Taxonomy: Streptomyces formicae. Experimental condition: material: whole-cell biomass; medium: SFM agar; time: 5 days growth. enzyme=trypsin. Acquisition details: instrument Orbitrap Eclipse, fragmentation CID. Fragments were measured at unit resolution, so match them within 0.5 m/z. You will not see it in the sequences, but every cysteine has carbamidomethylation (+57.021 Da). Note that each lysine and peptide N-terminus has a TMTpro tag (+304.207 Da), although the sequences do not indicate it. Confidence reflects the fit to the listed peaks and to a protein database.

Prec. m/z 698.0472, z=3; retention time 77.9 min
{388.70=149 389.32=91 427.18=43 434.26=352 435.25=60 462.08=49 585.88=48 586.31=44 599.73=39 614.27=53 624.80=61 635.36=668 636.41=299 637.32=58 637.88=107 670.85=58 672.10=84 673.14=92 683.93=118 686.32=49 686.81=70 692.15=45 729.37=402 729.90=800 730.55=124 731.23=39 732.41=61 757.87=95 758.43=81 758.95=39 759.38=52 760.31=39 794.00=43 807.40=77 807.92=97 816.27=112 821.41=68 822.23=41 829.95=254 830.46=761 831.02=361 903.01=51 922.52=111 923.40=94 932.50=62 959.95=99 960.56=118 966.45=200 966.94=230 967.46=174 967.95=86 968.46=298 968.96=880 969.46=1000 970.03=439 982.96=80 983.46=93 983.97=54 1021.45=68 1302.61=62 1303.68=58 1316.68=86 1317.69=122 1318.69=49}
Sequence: EWRPVVVTADGVW[+3.9949]GGR (strong, 85%)
Formula: C88[13C]7H147N25[15N]2O26
Calculated monoisotopic mass: 2091.1186 Da
Matched intensity: 30%
Backbone bonds with an ion: 10 of 15
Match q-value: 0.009
Source protein: Probable subtilase-type protease inhibitor (sti, A0A291Q0S2)
Protein positions: 105-120
Organism: Streptomyces formicae
Identified fragments: y6 (635.36), y8 +AD (821.41), y9 +T (922.52), y10 +V (1021.45), y13 +PVV (1316.68), y15++ +WR (829.95), b1 +E (434.26), b3++ +WR (388.70), b7++ (585.88), b9++ +TA (672.10), b10++ +D (729.90), b11++ +G (757.87), b12++ +V (807.92), b15++ +W[+3.9949]GG (959.95), y7-H2O (732.41), precursor-H2O+++ (692.15), b1 isotope (435.25), y8 isotope (822.23)